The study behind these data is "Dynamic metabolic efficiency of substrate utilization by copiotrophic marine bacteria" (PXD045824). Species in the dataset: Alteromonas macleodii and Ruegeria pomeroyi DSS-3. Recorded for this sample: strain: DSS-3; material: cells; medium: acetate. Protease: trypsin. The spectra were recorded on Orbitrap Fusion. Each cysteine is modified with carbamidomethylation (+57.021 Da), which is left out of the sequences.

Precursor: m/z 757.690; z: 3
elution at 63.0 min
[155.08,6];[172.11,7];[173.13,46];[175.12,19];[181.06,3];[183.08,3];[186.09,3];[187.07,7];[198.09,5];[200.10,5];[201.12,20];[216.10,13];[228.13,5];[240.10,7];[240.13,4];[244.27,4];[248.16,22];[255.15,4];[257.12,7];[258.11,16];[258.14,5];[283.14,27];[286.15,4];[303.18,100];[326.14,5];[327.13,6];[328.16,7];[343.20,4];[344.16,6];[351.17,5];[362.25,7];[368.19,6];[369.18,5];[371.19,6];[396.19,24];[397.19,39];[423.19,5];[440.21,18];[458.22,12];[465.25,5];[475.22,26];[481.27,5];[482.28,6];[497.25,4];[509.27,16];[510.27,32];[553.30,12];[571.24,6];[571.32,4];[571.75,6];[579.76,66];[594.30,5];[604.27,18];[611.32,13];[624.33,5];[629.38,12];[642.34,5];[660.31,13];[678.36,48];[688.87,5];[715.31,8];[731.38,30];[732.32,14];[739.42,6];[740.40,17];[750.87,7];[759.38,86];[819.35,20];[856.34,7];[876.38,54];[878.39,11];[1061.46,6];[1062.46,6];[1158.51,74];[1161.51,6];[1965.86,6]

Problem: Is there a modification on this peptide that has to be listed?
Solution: No reportable modification.

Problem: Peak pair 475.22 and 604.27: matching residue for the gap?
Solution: The observed gap, 129.05, agrees with the residue mass of glutamate (E), 129.04.

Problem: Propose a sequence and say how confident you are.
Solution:
1) SLGEALAQQSQPGQGSQEGDQR [99%]

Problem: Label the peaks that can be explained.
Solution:
155.08 → internal-PG
172.11 → internal-AQ-CO
173.13 → a(2)
175.12 → y(1)
186.09 → internal-GQ
187.07 → internal-GE
198.09 → internal-QS-H2O
200.10 → internal-AQ
201.12 → b(2)
216.10 → internal-QS
240.10 → internal-QE-H2O
240.13 → b(3)-H2O
257.12 → internal-QQ
258.11 → internal-QE
258.14 → b(3)
283.14 → internal-QPG
286.15 → y(2)-NH3
303.18 → y(2)
326.14 → internal-QQS-H2O
328.16 → internal-AQQ
344.16 → internal-QQS
369.18 → b(4)-H2O
371.19 → internal-LGEA
440.21 → b(5)-H2O
458.22 → b(5)
475.22 → y(4)
553.30 → b(6)-H2O
571.24 → y(11)-NH3 2+
571.75 → y(11)-NH3 2+ isotope
579.76 → y(11) 2+
604.27 → y(5)
624.33 → b(7)-H2O
642.34 → b(7)
732.32 → y(6)
819.35 → y(7)
876.38 → y(8)
1061.46 → y(10)
1062.46 → y(10) isotope
1158.51 → y(11)

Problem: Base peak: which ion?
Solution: m/z 303.18 corresponds to y(2), i.e. the last 2 residues (QR), charge 1+.

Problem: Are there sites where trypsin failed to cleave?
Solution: No missed sites.

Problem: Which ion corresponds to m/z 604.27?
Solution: m/z 604.27 is assigned as y(5), that is, the last 5 residues (EGDQR), charge 1+.

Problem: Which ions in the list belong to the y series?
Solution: y1, y2, y4, y5, y6, y7, y8, y10 and y11.